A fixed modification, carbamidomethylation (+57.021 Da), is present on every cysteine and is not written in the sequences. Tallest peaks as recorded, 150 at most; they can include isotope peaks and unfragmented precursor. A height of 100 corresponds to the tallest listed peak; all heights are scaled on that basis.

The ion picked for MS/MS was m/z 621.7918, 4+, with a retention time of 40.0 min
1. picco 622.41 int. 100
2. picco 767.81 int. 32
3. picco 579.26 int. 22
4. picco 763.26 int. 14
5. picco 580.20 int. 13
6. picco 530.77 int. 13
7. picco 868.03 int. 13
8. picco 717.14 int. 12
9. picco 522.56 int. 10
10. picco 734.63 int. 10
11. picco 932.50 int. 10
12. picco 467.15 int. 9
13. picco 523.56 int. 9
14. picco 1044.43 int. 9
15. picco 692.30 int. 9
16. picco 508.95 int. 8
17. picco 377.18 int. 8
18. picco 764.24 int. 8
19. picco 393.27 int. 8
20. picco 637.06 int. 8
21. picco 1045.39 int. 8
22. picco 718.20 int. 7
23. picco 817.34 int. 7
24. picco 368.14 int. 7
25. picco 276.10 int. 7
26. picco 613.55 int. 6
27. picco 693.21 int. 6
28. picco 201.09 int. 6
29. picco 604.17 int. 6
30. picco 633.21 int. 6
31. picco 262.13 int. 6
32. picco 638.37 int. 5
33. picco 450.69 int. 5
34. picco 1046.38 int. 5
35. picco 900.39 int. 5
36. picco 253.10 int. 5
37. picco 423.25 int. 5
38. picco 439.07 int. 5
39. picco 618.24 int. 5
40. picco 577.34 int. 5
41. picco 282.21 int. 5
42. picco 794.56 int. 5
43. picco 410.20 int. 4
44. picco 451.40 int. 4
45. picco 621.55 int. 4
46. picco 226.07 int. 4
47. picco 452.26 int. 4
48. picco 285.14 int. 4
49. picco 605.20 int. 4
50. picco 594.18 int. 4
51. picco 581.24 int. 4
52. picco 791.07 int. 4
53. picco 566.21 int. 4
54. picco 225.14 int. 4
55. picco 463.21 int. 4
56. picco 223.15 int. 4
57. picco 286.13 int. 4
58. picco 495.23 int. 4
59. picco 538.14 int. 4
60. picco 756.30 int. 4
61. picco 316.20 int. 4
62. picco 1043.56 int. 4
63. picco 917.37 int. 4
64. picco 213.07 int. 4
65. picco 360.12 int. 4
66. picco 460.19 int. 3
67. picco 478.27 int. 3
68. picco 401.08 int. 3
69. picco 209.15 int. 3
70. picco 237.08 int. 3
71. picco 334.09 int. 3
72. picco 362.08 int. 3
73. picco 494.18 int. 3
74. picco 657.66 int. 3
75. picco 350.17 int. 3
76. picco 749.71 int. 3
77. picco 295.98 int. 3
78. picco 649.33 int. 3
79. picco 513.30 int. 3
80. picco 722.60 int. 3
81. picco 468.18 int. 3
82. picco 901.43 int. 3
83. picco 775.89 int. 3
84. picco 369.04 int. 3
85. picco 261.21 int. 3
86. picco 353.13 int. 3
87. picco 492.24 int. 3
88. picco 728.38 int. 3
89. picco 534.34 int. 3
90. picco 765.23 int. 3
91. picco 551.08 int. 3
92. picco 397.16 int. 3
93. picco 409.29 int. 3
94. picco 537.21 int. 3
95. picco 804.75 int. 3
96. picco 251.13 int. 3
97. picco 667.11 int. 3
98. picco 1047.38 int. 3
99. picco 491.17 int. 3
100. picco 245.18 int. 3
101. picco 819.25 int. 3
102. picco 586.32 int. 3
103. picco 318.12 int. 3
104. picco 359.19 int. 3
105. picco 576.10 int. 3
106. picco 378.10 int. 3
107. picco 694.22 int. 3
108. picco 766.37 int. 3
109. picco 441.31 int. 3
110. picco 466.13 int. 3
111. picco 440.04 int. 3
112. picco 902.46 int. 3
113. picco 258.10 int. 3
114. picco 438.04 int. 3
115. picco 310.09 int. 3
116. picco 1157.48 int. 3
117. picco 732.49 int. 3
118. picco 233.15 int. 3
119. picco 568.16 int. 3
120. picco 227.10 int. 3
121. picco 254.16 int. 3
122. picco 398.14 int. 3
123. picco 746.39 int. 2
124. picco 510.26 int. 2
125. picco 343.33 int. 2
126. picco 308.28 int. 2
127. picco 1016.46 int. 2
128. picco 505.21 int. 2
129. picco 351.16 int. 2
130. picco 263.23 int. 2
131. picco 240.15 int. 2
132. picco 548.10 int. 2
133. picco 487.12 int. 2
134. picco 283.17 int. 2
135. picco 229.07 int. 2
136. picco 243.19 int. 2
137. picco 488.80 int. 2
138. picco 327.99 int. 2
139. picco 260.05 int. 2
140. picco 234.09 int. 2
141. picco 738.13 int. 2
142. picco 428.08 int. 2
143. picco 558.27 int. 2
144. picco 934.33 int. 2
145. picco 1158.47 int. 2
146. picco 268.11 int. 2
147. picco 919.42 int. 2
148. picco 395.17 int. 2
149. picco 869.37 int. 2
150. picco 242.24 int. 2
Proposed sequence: NAVDDHVTVTCDIGSHAIWMSR, 0.99
Modifications: only the fixed ones
Calculated monoisotopic mass: 2483.1322 Da
Mass error: +2.4 ppm
Explained intensity: 18%
Bonds covered: 10 of 21
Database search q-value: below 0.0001
Protein: Acetolactate synthase (alsS, Q04789)
Location: 385-406
Assignments:
767.81 y13²⁺
579.26 y4
763.26 y6
717.14 y12²⁺
1044.43 y9
692.30 y5
764.24 y6 iso1
262.13 y2
900.39 y7
285.14 b3
901.43 y7 iso1
1157.48 y10
746.39 y6-NH3
487.12 a5
934.33 b9-NH3
1158.47 y10 iso1
268.11 b3-NH3

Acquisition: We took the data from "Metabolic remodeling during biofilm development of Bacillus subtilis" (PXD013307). Sample organism: Bacillus subtilis subsp. subtilis NCIB 3610 = ATCC 6051 = DSM 10. Conditions of this sample: strain: NCIB 3610; material: pellicle biofilm cells; time: 28 h. Enzyme: trypsin. Spectra were acquired by HCD fragmentation. Fragments were measured at unit resolution, so match them within 0.5 m/z.